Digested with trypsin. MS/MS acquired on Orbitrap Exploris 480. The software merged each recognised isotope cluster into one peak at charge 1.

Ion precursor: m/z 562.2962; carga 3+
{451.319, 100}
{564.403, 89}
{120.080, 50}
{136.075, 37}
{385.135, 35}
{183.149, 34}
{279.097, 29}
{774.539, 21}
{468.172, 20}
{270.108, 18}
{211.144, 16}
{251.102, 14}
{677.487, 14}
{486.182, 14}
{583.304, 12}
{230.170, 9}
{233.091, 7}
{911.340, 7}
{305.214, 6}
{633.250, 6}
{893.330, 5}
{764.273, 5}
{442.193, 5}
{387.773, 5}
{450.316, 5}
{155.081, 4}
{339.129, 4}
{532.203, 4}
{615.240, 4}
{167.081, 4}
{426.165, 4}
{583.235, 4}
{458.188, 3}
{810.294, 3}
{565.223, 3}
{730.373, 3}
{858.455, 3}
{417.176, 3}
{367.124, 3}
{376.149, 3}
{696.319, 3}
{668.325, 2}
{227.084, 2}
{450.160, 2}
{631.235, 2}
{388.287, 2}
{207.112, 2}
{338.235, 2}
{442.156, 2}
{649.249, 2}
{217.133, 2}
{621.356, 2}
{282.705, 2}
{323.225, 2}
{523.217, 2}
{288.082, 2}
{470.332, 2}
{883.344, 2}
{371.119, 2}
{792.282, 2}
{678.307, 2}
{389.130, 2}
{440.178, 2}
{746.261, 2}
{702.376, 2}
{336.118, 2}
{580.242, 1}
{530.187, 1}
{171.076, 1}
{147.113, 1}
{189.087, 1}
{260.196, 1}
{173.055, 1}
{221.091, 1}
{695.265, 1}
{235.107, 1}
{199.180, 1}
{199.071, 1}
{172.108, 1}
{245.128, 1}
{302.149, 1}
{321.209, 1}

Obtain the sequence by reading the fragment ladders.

Neutral precursor mass: 1683.867 Da, from m/z 562.2962 at charge 3+.

y-ion ladder, read starting at the C-terminus, from H2O plus a proton (19.018):
y1 451.319: +432.301 = K(+304.21)
y2 564.403: +113.084 = L/I
y3 677.487: +113.084 = L/I
y4 774.539: +97.052 = P
Last y ion to MH+: 910.34 = a stretch that the mass alone does not identify

b series read N-terminus first; origin at a proton (1.007):
b2 279.097: +278.090 = maybe D + Y, or F + M, or M + M(+15.99); order not shown
b3 426.165: +147.068 = F
b4 523.217: +97.052 = P
b5 580.242: +57.025 = G
b6 695.265: +115.023 = D
b7 810.294: +115.029 = D
b8 911.340: +101.046 = T

Sequence with mass gaps: {278.090}FPGDDTPLLK[TMTpro]. L = Leu or Ile.

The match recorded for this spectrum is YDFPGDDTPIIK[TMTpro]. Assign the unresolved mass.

Gap 278.090 -> YD (278.090)
The peptide's calculated mass is 1683.868 Da.

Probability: 0.99
Labelled peaks: [(120.080, "F immonium"), (136.075, "Y immonium"), (155.081, "int. PG"), (173.055, "int. GD"), (183.149, "int. PI-CO"), (211.144, "int. PI"), (217.133, "int. FP-CO"), (245.128, "int. FP"), (251.102, "a2"), (270.108, "int. PGD"), (279.097, "b2"), (282.705, "y2²⁺"), (288.082, "int. GDD"), (302.149, "int. FPG"), (305.214, "cleaved tag"), (385.135, "int. PGDD"), (387.773, "y4²⁺"), (389.130, "int. GDDT"), (417.176, "int. DFPG"), (426.165, "b3"), (451.319, "y1"), (486.182, "int. PGDDT"), (523.217, "b4"), (564.403, "y2"), (580.242, "b5"), (583.235, "int. PGDDTP"), (621.356, "y9-H2O²⁺"), (677.487, "y3"), (695.265, "b6"), (774.539, "y4"), (792.282, "b7-H2O"), (810.294, "b7"), (883.344, "a8"), (893.330, "b8-H2O"), (911.340, "b8")]